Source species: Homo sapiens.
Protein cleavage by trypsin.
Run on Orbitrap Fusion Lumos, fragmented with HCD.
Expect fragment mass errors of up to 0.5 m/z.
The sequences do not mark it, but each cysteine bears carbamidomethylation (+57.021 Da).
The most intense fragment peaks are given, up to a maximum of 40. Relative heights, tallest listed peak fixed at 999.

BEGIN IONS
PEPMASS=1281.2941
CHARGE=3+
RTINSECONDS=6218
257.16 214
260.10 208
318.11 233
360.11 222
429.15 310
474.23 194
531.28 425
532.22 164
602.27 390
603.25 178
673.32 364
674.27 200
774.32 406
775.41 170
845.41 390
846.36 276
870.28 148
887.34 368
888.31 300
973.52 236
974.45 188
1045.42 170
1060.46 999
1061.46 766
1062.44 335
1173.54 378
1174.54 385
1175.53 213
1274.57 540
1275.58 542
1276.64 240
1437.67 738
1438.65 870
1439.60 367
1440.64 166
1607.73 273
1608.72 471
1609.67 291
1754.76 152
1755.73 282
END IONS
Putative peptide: ATQQPFDVSAFNASYSDSGLFGIYTISQATAAGDVIK as its M+1 isotope
Chance of being right: 0.90
Modifications: none | Molecular formula: C172H258N42O58 | Intensity explained: 64% | Protein match: Cytochrome b-c1 complex subunit 2, mitochondrial (UQCRC2, P22695) | Taxon: Homo sapiens | Measured neutral mass: 3840.860 Da (M+1 peak) | Stretches of unproven order: A1-Q4, P5-V8, S9-A10, F11-L20, G22-I23, D34-V35, I36-K37
What each peak is:
y2 260.10
b4 429.15
y4 474.23
y5 531.28
y5 isotope 532.22
y6 602.27
y6 isotope 603.25
y7 673.32
y7 isotope 674.27
y8 774.32
y8 isotope 775.41
y9 845.41
b8-NH3 870.28
b8 887.34
y10 973.52
b10 1045.42
y11 1060.46
y11 isotope 1061.46
y12 1173.54
b11-H2O 1174.54
b11-H2O isotope 1175.53
y13 1274.57
y14 1437.67
y16 1607.73
y17 1754.76